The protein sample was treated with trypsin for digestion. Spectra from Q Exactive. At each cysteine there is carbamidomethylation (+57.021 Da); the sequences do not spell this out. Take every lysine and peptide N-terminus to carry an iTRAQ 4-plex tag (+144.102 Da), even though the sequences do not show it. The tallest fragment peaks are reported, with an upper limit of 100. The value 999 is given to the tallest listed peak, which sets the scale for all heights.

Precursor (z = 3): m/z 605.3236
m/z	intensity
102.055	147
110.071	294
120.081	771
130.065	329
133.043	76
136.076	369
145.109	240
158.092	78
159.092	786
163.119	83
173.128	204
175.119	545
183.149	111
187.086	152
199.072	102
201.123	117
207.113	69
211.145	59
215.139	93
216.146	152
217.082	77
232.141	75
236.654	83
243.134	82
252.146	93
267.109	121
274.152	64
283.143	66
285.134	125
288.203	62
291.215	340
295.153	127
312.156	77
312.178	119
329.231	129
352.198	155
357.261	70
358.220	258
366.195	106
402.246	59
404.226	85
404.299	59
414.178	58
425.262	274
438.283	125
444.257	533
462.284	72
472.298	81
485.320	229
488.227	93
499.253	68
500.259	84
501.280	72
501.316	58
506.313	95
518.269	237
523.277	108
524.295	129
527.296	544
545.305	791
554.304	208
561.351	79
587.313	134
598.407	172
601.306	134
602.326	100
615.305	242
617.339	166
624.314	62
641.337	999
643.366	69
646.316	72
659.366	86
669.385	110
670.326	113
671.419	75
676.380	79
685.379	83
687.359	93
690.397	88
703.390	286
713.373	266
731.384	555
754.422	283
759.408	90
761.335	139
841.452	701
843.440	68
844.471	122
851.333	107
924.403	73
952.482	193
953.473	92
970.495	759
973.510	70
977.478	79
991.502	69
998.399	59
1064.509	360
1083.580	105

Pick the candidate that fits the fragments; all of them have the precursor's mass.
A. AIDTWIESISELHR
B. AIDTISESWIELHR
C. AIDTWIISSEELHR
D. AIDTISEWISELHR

AIDTWIESISELHR (A). The counts of b and y ions that match are 16 for A, 8 for B, 12 for C and 10 for D.

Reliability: 0.99
Fragment matches:
* 102.06 = imm(E)
* 110.07 = imm(H)
* 145.11 = tag ion
* 158.09 = y_1-NH3
* 159.09 = imm(W)
* 173.13 = internal-SI-CO
* 175.12 = y_1
* 199.07 = internal-DT-H2O
* 201.12 = internal-SI
* 215.14 = internal-IE-CO
* 216.15 = b_1
* 217.08 = internal-DT
* 243.13 = internal-IE
* 295.15 = y_2-NH3
* 312.18 = y_2
* 329.23 = b_2
* 425.26 = y_3
* 444.26 = b_3
* 527.30 = b_4-H2O
* 545.31 = b_4
* 554.30 = y_4
* 624.31 = y_5-NH3
* 641.34 = y_5
* 703.39 = a_5
* 713.37 = b_5-H2O
* 731.38 = b_5
* 754.42 = y_6
* 841.45 = y_7
* 844.47 = b_6
* 952.48 = y_8-H2O
* 953.47 = y_8-NH3
* 970.50 = y_8
* 973.51 = b_7
* 1083.58 = y_9